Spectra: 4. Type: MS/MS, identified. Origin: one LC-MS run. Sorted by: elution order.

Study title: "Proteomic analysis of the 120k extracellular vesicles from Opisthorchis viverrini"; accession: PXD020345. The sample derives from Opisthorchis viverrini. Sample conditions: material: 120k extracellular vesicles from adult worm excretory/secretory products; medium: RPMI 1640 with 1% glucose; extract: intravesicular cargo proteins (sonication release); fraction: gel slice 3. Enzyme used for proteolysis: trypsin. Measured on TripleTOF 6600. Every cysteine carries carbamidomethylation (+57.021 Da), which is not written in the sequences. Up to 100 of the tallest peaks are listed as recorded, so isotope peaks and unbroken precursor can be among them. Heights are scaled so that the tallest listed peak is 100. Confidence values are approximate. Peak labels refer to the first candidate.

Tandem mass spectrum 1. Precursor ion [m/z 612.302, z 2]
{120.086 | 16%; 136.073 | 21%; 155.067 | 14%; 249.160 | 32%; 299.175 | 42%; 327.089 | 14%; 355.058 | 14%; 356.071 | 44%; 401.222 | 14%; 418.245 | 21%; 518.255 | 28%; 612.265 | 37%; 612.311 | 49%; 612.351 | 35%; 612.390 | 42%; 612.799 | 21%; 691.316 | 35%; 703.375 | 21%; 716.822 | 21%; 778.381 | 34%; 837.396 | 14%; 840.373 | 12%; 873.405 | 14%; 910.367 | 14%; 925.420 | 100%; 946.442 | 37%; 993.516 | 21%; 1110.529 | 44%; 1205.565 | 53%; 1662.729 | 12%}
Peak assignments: y4 at 418.245; y9 at 925.420; y11 +AN at 1110.529; b3 +LAN at 299.175; b7 at 691.316; y4-NH3 at 401.222; p 2+ at 612.311
Peptide candidates:
- LANGFTSDGDVK	0.90

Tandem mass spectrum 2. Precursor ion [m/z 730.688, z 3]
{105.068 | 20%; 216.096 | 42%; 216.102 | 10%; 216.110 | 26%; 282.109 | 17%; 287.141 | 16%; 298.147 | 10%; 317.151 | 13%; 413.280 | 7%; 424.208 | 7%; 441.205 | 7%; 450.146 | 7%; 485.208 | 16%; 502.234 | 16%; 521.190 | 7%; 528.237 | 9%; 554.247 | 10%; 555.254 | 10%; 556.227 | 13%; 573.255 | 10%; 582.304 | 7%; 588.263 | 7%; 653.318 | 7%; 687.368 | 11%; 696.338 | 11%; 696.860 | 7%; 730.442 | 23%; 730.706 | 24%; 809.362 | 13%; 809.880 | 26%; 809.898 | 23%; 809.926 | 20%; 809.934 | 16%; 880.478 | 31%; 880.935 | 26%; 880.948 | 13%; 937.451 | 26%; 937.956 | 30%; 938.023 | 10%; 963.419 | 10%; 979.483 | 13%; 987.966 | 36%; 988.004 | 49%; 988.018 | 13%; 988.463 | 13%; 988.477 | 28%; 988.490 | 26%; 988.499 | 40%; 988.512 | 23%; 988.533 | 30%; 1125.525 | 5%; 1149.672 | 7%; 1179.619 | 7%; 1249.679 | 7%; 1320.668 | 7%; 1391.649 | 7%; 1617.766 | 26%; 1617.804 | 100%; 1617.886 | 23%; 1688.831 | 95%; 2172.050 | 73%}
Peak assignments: y6 at 687.368; y12 at 1320.668; y13 +A at 1391.649; y13 2+ at 696.338; y15 +PE at 1617.804; y15 2+ at 809.362; y16 +A at 1688.831; y18 2+ +NA at 937.451; y19 2+ +T at 987.966; b2 +SQ at 216.096; b3 +T at 317.151; b5 +NA at 502.234; b6 +A at 573.255; y19-NH3 2+ at 979.483; b5-NH3 at 485.208; b6-H2O at 555.254; b6-NH3 at 556.227; b19-NH3 2+ at 963.419; internal-PEAAAN at 554.247; y18 2+ iso1 at 937.956; y19 2+ iso1 at 988.463
Peptide candidates:
- SQTNAAPEAAANDVYRGPETK	0.90

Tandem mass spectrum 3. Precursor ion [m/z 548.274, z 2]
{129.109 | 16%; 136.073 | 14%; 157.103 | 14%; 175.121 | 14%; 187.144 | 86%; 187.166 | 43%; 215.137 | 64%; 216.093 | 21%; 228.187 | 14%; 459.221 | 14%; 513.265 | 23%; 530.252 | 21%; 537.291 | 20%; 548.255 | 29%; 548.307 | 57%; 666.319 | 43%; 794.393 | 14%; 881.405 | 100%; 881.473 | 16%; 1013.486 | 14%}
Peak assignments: y1 +R at 175.121; y4 +FTN at 537.291; y5 +E at 666.319; y6 +Q at 794.393; y7 +S at 881.405; b2 +TI at 215.137; a2 at 187.144
Peptide candidates:
- TISQEFTNR	0.99

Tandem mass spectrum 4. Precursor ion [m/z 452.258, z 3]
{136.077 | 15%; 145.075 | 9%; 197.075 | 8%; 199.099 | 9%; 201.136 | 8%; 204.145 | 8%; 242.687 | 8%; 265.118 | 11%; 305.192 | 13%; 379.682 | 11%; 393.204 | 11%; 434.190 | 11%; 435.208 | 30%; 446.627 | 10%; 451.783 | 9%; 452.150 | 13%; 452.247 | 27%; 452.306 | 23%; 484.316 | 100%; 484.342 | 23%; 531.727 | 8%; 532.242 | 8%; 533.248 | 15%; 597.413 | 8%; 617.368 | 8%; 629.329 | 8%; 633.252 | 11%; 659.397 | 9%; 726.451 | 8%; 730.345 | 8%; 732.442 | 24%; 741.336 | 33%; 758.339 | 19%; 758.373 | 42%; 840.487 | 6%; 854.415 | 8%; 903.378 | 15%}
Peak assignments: y4 at 484.316; y5 +L at 597.413; y6 +E at 726.451; y7 +N at 840.487; b6 at 629.329; b7 +E at 758.373; b7-NH3 at 741.336; b8-NH3 at 854.415
Peptide candidates:
- LSSQVNELPVIR	0.90